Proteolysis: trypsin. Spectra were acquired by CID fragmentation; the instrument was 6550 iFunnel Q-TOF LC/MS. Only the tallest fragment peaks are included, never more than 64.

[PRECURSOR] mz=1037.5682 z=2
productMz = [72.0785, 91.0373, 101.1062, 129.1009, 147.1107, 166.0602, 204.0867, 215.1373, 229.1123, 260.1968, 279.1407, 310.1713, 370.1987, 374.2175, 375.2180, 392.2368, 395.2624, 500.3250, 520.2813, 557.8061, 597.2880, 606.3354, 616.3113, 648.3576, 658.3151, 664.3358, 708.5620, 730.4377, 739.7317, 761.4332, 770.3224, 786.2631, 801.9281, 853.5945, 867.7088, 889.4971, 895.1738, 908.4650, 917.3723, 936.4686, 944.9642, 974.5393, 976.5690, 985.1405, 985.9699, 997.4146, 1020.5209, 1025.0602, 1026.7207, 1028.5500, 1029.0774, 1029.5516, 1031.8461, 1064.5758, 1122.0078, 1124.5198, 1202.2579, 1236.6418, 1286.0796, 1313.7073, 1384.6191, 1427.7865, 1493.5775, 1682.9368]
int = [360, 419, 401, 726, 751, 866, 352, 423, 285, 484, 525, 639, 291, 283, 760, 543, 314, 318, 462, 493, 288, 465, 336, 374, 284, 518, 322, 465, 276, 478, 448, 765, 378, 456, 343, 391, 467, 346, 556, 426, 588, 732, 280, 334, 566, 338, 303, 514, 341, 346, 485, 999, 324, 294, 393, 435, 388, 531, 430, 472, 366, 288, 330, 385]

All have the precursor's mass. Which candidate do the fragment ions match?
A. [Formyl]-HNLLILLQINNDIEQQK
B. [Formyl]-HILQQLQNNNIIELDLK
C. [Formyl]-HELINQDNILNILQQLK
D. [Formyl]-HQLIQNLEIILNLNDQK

Which one? B, [Formyl]-HILQQLQNNNIIELDLK. Matching the b and y ions to the spectrum gives 2 for A, 14 for B, 3 for C and 4 for D.

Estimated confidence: 0.85
Explained peaks: 101.11 = K immonium, 129.10 = y1-H2O, 147.11 = y1, 166.06 = b1, 260.20 = y2, 279.14 = b2, 374.22 = b3-H2O, 375.22 = y3, 392.24 = b3, 520.28 = b4, 616.31 = b10(2+), 648.36 = b5, 664.34 = b11-NH3(2+), 730.44 = y6, 761.43 = b6, 889.50 = b7, 1028.55 = prec-H2O(2+), 1313.71 = y11, 1682.94 = y14